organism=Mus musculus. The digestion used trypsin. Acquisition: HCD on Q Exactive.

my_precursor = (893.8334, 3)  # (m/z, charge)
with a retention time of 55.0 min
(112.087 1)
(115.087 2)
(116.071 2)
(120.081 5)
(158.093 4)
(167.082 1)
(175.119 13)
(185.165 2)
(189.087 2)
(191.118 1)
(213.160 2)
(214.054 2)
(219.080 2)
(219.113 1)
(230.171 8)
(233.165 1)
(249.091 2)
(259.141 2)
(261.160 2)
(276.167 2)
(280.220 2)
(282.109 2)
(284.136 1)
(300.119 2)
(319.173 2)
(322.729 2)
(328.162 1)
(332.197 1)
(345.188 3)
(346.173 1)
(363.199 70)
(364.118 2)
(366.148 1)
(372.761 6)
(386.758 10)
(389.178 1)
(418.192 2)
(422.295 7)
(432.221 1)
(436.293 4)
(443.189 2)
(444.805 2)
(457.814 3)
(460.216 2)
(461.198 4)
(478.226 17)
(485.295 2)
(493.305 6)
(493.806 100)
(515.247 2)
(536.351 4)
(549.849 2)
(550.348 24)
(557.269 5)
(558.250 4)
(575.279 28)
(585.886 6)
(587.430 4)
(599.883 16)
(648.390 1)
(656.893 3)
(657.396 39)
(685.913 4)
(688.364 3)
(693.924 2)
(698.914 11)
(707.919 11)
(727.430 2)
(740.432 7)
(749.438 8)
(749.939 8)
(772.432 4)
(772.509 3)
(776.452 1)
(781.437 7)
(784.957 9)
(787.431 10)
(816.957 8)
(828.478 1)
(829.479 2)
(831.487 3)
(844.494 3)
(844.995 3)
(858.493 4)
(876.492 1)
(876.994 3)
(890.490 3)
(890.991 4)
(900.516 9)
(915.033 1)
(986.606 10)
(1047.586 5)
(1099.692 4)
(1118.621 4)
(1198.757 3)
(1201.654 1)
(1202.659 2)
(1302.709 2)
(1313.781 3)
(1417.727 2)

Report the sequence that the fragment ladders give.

With a charge of 3+, the precursor at m/z 893.8334 amounts to 2678.478 Da as a neutral molecule.

With water plus a proton (19.018) as the starting point, the y ladder from the C-terminus reads:
y1 175.119: +156.101 = R
y2 276.167: +101.048 = T
y3 363.199: +87.032 = S
y4 478.226: +115.027 = tentatively D
y5 575.279: +97.053 = P
y6 688.364: +113.085 = L/I
y7 787.431: +99.067 = V
y8 900.516: +113.085 = L/I
y9 1047.586: +147.070 = F
y10 1118.621: +71.035 = A
Spacing between the final y ion and MH+: 1560.86 = an unresolved gap

b series, reading in from the N-terminus, initial value a proton (1.007):
b1 587.430: +586.423 = K(+229.16) with the terminal +229.16
b3 772.509: +185.079 = possibly A + N, or G + Q
b5 986.606: +214.097 = possibly D + V
b6 1099.692: +113.086 = L/I
b7 1198.757: +99.065 = V
b8 1313.781: +115.024 = D

The complement of y 1118.621 lies 248.09 from b 1313.781: possibly M(+15.99) + T

Reading, N- to C-terminus: [TMT6plex]-K[TMT6plex][185.079][214.097]LVD[248.09]AFLVLP[115.027]STR (unresolved stretches are given as masses). L stands for leucine or isoleucine, which have the same mass.

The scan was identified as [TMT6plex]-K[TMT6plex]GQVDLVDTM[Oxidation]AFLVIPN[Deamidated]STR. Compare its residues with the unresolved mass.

GQ accounts for the 185.079 gap (calc. 185.080).
VD accounts for the 214.097 gap (calc. 214.095).
TM[Oxidation] accounts for the 248.09 gap (calc. 248.083).
N[Deamidated] accounts for the 115.027 gap (calc. 115.027).
Whole peptide: calculated 2678.472 Da, measured 2678.478.

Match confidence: 99%
Peak assignments:
175.119 → y1
276.167 → y2
363.199 → y3
478.226 → y4
575.279 → y5
688.364 → y6
787.431 → y7
900.516 → y8
1047.586 → y9
1118.621 → y10
587.430 → b1
322.729 → b2^2
772.509 → b3
386.758 → b3^2
436.293 → b4^2
986.606 → b5
493.806 → b5^2
1099.692 → b6
550.348 → b6^2
1198.757 → b7
599.883 → b7^2
1313.781 → b8
657.396 → b8^2
707.919 → b9^2
781.437 → b10^2
816.957 → b11^2
890.490 → b12^2
1202.659 → b18^2
158.093 → y1-NH3
259.141 → y2-NH3
345.188 → y3-H2O
346.173 → y3-NH3
460.216 → y4-H2O
461.198 → y4-NH3
557.269 → y5-H2O
558.250 → y5-NH3
1201.654 → y11-CH4SO
1302.709 → y12-CH4SO
1417.727 → y13-CH4SO
485.295 → b5-NH3^2
648.390 → b8-H2O^2
698.914 → b9-H2O^2
772.432 → b10-H2O^2
185.165 → LV-CO internal
189.087 → ST internal
191.118 → AF-CO internal
213.160 → LV internal
219.080 → M[Oxidation]A internal
219.113 → AF internal
233.165 → FL-CO internal
249.091 → TM[Oxidation] internal
261.160 → FL internal
282.109 → PN[Deamidated]S-H2O internal
300.119 → PN[Deamidated]S internal
332.197 → AFL internal
364.118 → DTM[Oxidation] internal
366.148 → M[Oxidation]AF internal
112.087 → Imm-R-NH3
120.081 → Imm-F
230.171 → cleaved tag
890.991 → b12^2 isotope